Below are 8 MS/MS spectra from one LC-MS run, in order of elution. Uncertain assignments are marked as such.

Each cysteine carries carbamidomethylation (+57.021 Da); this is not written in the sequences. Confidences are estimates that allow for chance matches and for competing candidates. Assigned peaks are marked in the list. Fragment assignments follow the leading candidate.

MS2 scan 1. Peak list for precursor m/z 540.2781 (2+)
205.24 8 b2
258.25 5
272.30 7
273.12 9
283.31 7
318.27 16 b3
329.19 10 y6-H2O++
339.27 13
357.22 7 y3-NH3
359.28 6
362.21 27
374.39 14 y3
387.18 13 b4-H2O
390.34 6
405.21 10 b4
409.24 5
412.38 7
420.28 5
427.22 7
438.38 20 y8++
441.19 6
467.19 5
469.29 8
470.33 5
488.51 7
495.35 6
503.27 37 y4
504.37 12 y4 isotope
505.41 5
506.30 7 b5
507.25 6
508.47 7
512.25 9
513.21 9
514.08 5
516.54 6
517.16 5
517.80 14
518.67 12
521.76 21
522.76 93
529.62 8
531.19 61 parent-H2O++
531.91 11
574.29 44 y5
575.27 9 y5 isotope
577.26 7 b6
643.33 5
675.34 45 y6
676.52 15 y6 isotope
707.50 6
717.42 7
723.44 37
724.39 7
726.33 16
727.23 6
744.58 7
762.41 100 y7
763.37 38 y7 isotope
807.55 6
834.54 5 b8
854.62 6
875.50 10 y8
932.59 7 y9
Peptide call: FGISTAEQAR [0.99]
Formula: C46H74N14O16
Precursor mass error: +0.9 ppm
Backbone bonds with an ion: 8 of 9
Protein match: Tryptophan synthase alpha chain (trpA, Q1CZH2)
Measured neutral mass: 1078.542 Da

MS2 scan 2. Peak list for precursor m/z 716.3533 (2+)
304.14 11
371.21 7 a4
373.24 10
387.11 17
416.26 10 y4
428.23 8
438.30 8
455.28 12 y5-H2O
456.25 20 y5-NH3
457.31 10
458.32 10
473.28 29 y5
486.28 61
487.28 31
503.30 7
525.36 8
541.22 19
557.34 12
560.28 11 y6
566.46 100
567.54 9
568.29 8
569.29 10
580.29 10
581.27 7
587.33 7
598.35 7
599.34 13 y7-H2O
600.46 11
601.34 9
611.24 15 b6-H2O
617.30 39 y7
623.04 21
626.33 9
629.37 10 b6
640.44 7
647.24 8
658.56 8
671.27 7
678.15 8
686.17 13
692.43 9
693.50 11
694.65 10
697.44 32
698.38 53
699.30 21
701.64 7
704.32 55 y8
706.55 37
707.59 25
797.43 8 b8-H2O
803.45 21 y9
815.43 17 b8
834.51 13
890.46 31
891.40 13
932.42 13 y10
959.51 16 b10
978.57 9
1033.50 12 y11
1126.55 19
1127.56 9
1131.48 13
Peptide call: GLDLTQ[Deamidated]VSGSGPSGR [0.99]
Formula: C58H98N18O24
Precursor mass error: -5.6 ppm
Backbone bonds with an ion: 8 of 14
Protein match: Acetyltransferase component of pyruvate dehydrogenase complex (pdhC, Q1D8Y6)
Measured neutral mass: 1430.692 Da

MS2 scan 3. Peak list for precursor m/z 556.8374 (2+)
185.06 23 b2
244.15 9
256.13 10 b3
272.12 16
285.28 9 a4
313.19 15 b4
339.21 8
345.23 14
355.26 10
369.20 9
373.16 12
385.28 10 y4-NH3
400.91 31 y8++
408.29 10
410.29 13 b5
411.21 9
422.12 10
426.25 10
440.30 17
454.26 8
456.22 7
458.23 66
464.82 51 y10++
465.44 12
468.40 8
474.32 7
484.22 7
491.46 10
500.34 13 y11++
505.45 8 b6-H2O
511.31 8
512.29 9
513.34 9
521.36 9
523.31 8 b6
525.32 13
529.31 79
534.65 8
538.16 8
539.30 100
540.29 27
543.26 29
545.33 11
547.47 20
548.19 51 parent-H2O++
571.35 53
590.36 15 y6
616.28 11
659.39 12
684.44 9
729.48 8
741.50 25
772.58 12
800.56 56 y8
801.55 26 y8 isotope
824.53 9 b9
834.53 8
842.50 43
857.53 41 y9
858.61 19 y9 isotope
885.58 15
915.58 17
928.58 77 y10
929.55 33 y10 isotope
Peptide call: LAAGPLSTIAAK [0.99]
Formula: C50H89N13O15
Precursor mass error: +0.1 ppm
Backbone bonds with an ion: 7 of 11
Protein match: Enoyl-[acyl-carrier-protein] reductase [NADH] (MXAN_6034, Q1CZK4)
Measured neutral mass: 1111.660 Da

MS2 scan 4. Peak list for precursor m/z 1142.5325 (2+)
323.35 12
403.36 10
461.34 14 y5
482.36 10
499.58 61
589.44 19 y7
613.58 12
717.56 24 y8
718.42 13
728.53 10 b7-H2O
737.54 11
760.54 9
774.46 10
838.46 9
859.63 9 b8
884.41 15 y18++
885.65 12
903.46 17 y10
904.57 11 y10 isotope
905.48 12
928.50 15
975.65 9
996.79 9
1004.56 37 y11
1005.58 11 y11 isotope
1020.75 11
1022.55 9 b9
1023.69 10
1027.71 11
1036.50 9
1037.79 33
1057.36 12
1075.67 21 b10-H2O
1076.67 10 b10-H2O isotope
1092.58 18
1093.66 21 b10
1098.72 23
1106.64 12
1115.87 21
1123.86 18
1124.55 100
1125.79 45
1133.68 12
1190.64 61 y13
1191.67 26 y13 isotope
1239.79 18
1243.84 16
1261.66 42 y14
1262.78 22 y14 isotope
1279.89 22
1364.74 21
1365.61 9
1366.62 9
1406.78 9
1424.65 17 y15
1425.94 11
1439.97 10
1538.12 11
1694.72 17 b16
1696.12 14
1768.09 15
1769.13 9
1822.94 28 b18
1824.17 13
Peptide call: TDVTVTELYAGETGEQGAGGTAR at M+1 [0.90]
Formula: C94H151N27O39
Backbone bonds with an ion: 9 of 22
Protein match: Uncharacterized protein (MXAN_4641, Q1D3G6)
Measured neutral mass: 2283.050 Da (M+1 peak)

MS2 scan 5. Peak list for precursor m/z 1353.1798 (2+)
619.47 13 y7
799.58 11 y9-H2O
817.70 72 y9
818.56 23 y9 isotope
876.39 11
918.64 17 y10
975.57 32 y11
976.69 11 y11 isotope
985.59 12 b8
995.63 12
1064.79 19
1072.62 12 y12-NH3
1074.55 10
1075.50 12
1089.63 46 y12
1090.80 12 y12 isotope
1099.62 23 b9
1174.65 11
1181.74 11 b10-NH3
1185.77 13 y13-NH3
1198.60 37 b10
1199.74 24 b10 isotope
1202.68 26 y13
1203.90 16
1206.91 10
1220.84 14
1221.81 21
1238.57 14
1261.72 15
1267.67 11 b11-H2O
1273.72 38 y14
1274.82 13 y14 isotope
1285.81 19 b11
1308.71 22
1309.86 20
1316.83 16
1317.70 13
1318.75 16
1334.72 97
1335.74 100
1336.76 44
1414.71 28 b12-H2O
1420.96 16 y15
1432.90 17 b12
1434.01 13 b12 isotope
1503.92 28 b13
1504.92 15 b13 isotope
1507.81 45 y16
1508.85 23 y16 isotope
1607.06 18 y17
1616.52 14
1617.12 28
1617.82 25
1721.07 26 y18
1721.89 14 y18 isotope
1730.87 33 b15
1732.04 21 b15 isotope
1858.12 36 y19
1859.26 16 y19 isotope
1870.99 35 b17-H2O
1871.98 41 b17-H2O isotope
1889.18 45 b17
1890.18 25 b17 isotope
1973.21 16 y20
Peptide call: TYLINQDHNVSFALNGTPTSTGGLGK [0.99]
Formula: C118H185N33O40
Precursor mass error: -0.2 ppm
Backbone bonds with an ion: 13 of 25
Measured neutral mass: 2704.345 Da

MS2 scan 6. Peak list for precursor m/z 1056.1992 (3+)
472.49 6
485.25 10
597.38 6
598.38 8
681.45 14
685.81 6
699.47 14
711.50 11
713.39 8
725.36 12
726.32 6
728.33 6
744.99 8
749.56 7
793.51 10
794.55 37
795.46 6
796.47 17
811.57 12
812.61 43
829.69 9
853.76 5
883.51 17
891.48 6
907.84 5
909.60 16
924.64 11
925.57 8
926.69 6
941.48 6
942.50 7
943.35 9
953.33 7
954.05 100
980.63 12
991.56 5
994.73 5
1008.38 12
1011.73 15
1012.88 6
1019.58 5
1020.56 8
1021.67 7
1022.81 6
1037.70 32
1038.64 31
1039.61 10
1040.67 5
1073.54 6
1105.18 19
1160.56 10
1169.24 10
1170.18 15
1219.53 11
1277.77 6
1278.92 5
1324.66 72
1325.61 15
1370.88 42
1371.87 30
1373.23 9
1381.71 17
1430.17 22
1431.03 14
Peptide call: unidentified
Measured neutral mass: 3165.576 Da

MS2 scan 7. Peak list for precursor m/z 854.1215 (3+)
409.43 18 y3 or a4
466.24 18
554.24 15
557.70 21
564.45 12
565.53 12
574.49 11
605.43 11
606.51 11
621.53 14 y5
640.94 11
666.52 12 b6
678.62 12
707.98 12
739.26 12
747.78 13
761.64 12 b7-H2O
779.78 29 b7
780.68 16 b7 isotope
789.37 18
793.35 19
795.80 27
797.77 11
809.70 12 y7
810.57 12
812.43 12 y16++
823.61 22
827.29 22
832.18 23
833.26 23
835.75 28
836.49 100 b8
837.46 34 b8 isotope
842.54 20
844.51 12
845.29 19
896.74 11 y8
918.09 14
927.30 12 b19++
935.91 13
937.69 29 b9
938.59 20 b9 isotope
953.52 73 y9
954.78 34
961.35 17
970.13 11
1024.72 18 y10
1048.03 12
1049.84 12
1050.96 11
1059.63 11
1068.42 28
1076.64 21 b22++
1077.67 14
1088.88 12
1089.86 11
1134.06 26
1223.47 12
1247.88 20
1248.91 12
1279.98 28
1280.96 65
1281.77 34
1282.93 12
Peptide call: LLPLQTLGTPDQASTAGSTSLVDFK [0.99]
Formula: C113H186N28O39
Precursor mass error: -0.2 ppm
Backbone bonds with an ion: 11 of 24
Protein match: ATP synthase gamma chain (atpG, Q1CX34)
Measured neutral mass: 2559.343 Da

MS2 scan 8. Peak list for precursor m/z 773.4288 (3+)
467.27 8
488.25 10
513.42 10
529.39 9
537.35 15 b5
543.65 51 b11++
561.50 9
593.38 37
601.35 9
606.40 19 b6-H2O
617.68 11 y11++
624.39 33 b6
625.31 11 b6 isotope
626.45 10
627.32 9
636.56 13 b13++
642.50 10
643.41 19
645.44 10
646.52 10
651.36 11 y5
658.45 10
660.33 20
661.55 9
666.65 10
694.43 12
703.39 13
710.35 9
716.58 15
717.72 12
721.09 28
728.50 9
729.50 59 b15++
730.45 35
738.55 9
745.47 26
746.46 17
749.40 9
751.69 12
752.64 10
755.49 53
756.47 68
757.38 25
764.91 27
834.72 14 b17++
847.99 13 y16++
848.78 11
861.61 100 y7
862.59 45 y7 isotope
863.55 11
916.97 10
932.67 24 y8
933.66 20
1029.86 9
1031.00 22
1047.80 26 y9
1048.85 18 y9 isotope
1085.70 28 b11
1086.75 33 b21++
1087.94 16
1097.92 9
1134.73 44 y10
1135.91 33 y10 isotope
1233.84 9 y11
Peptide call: PLPTQSPPPGLVSDAPLYDLLK [0.99]
Formula: C108H172N24O32
Precursor mass error: +3.3 ppm
Backbone bonds with an ion: 9 of 21
Protein match: Tryptophan--tRNA ligase (trpS, Q1D5P9)
Measured neutral mass: 2317.265 Da

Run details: The sample originates from Myxococcus xanthus DK 1622. Proteomics of Myxococcus xanthus colony boundaries formed between wild-type DK1622 and the incompatible immunity mutant ΔMXAN_0049 on agar plates. Cells from the boundary zone are compared with cells from non-boundary interaction zones (DK1622 against DK1622 and ΔMXAN_0049 against ΔMXAN_0049), with three biological replicates each. Conditions of this sample: strain: DK1622; material: colony cells from interaction zone; medium: CTT agar (1.5%); pairing: wild type with wild type (non-boundary); genotype: wild type. The digestion used trypsin. Instrument: LTQ Orbitrap Velos (fragmentation by CID). MS2 resolution: low (0.5 m/z tolerance).